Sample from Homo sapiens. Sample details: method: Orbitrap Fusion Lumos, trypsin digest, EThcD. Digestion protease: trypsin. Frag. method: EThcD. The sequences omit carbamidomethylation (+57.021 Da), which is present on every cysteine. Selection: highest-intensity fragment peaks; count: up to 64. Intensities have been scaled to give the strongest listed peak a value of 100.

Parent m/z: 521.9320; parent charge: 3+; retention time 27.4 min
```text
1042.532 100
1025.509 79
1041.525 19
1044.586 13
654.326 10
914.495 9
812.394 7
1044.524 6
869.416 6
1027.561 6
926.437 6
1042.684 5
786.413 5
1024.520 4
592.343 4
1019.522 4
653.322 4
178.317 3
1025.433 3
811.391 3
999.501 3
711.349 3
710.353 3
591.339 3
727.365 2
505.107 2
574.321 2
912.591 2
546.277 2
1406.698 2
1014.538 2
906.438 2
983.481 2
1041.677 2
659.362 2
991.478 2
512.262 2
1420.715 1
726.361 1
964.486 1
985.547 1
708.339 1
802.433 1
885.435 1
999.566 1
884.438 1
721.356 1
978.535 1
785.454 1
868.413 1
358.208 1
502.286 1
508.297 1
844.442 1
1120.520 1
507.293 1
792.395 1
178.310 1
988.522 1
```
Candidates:
1) QSVIEM(+15.99)ANLDGSKR - 0.90
Modified residues: oxidation on M6 | Monoisotopic mass: 1562.7723 Da | Error: +1.2 ppm | Matched intensity: 7% | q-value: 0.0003 | Source protein: Pro-epidermal growth factor (EGF, P01133) | Position in protein: 663-676 | Neutral mass: 1562.774 Da | Order taken from the database: S2-I4, D10-K13
Assignments:
546.28 → z5
574.32 → c5
659.36 → z6
710.35 → z13++
721.36 → c6
792.40 → c7
844.44 → z8
906.44 → c8
991.48 → z9
1019.52 → c9
1120.52 → z10
1406.70 → c13
1420.72 → z13+H